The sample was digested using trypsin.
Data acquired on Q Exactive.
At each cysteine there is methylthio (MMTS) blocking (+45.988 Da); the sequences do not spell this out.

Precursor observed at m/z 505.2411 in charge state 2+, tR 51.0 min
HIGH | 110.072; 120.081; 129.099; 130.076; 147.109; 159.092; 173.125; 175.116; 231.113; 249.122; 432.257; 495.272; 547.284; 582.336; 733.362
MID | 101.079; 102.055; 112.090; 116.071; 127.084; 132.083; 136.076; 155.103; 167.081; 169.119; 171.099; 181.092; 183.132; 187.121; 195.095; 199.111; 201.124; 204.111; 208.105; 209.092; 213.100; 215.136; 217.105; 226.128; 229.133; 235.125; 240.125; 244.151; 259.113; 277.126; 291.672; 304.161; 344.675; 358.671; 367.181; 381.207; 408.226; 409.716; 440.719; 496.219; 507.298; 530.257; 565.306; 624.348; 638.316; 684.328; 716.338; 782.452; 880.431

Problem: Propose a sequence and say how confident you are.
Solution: EFWDKER (prob. 99%)

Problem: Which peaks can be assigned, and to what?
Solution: y_2 (304.161), y_3 (432.257), y_4 (547.284), y_5 (733.362), y_5++ (367.181), y_6 (880.431), y_6++ (440.719), y_4-NH3 (530.257), y_5-NH3 (716.338), y_5-NH3++ (358.671), a_1 (102.055), a_2 (249.122), imm. F (120.081), imm. W (159.092)